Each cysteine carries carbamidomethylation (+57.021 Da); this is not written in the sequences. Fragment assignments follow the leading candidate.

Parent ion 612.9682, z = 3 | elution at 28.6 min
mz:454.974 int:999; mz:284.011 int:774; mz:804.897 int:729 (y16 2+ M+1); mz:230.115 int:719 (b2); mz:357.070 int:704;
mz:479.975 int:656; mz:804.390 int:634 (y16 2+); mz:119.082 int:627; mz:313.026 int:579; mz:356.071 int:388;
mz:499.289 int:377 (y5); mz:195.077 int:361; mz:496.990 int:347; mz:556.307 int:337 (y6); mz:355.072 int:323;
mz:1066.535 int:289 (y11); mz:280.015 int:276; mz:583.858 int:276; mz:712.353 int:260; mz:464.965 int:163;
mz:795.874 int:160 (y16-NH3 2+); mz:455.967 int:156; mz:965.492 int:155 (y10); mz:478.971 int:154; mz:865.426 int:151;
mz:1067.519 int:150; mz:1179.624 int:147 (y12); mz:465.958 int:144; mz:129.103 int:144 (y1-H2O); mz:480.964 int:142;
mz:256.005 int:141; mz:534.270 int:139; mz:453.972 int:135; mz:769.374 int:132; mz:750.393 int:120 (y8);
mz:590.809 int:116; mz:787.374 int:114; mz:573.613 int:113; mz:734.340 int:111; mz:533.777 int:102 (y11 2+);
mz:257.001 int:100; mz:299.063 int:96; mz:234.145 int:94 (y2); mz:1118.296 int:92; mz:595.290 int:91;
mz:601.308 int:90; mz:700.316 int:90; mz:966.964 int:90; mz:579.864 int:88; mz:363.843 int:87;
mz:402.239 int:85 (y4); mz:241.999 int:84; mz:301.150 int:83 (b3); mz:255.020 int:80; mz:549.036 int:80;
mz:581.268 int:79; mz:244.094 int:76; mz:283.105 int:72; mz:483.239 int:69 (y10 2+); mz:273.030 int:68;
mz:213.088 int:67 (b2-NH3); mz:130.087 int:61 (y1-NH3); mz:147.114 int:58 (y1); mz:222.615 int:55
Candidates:
- TQANNELTTNGHGPPASK - 0.99
Modifications: none; Elemental formula: C75H121N25O29; Bond coverage: 11 of 17; Order not fixed by the main ion series: T1-Q2, N4-E6, T9-N10, G11-H12, P15-A16

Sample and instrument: The sample is from Homo sapiens. Fragment ions were generated by HCD.